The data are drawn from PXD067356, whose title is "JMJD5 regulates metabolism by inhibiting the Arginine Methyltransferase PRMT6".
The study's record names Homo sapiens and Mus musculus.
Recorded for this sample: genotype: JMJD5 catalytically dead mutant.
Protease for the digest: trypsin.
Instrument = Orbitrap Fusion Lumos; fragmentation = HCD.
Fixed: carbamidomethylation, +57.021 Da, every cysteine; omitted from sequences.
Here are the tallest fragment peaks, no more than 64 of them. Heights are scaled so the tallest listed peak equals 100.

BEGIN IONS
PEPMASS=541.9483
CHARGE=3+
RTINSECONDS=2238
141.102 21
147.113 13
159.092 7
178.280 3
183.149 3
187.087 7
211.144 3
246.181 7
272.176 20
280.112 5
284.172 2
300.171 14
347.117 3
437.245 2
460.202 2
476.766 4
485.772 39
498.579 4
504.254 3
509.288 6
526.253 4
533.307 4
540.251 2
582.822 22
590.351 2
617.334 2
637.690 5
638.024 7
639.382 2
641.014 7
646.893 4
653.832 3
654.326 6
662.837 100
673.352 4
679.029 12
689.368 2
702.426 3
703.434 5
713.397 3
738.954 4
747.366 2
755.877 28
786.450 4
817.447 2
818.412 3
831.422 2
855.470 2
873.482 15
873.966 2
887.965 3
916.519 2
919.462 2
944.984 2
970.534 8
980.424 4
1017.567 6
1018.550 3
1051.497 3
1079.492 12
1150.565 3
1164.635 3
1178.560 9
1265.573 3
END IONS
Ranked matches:
- LWCFTVDRGSGVVK, probability 99%
Modifications: only the fixed ones
Theoretical neutral mass: 1622.8239 Da
Error: -0.5 ppm
Matched intensity: 51%
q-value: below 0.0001
Protein's organism: Homo sapiens
Neutral mass: 1622.823 Da
Fragment matches: 147.113 y1, 246.181 y2, 702.426 y7, 817.447 y8, 916.519 y9, 1017.567 y10, 509.288 y10^2, 1164.635 y11, 582.822 y11^2, 662.837 y12^2, 755.877 y13^2, 504.254 y13^3, 300.171 b2, 460.202 b3, 653.832 y12-18^2, 654.326 y12-17^2, 747.366 y13-17^2, 272.176 a2, 347.117 int. WC, 159.092 immonium W